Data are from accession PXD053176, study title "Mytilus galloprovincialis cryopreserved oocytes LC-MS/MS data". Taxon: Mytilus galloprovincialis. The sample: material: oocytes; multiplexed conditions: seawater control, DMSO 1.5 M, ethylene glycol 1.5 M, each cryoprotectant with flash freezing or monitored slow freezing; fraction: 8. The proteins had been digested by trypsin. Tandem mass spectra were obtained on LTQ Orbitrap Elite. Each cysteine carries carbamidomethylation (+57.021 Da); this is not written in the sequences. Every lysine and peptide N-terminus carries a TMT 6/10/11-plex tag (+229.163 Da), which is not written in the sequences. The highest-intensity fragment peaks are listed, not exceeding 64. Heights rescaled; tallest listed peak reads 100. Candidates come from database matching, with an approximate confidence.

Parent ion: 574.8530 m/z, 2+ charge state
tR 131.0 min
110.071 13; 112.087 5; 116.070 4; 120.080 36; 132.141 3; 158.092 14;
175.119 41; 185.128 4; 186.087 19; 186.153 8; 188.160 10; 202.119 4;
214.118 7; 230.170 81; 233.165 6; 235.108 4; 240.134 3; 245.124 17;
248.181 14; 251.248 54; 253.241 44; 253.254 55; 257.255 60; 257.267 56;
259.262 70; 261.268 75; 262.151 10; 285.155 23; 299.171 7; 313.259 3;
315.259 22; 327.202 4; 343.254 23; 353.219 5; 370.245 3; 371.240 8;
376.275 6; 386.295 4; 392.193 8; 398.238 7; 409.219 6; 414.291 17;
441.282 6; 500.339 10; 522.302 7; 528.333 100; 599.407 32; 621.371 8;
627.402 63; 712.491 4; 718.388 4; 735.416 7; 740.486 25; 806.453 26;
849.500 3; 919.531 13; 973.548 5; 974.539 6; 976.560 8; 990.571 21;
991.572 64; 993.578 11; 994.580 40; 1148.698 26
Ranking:
1) LANVLFSR - 0.99
Modified residues: only the fixed ones
Formula: C50[13C]4H90N13[15N]O13
Calculated monoisotopic mass: 1147.6916 Da
Precursor mass error: -0.2 ppm
Intensity explained: 47%
Cleavages seen: 7 of 7
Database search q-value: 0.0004
Measured neutral mass: 1147.691 Da
Order not shown by the fragments: none
Matched peaks: 112.087 imm(R-NH3), 120.080 imm(F), 158.092 y1-NH3, 175.119 y1, 230.170 cleaved tag, 245.124 y2-NH3, 262.151 y2, 285.155 int. ANV, 315.259 a1, 327.202 int. NVL, 343.254 b1, 386.295 a2, 392.193 y3-NH3, 398.238 int. ANVL, 409.219 y3, 414.291 b2, 500.339 a3, 522.302 y4, 528.333 b3, 599.407 a4, 621.371 y5, 627.402 b4, 712.491 a5, 718.388 y6-NH3, 735.416 y6, 740.486 b5, 806.453 y7, 1148.698 p